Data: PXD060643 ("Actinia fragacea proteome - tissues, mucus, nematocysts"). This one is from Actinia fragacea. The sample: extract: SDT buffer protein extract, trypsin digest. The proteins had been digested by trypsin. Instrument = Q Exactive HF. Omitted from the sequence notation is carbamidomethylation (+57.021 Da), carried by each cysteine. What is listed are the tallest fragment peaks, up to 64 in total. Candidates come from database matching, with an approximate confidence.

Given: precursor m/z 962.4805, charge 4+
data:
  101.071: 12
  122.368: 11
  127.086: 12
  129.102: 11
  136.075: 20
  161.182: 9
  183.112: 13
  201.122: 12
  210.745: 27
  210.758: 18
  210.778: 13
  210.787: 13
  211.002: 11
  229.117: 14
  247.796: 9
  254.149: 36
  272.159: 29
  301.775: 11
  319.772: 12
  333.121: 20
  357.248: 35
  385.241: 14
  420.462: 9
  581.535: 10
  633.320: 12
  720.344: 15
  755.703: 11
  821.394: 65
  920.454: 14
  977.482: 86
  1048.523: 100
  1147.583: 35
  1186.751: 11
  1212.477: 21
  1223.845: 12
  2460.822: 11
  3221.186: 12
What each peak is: 633.320 [y6], 720.344 [y7], 821.394 [y8], 920.454 [y9], 977.482 [y10], 1048.523 [y11], 1147.583 [y12], 201.122 [b2], 272.159 [b3], 385.241 [b4], 129.102 [y1-18], 183.112 [b2-18], 254.149 [b3-18], 357.248 [a4], 229.117 [LD internal], 101.071 [imm Q], 136.075 [imm Y]
Plausible peptides:
1) LSAIYGGTYMLDKPVEGIVYDDNGQVAGVTSQGETAK: fairly confident
Mods: none
Mass error: +6.7 ppm
Share of listed intensity explained: 67%
Cleavages seen: 10 of 36
Protein match: Rab GDP dissociation inhibitor (LOC116301660, A0A6P8IIN4)
Protein positions: 240-276
Observed mass: 3845.893 Da
Order taken from the database: L1-S2, Y5-Q25, Q32-K37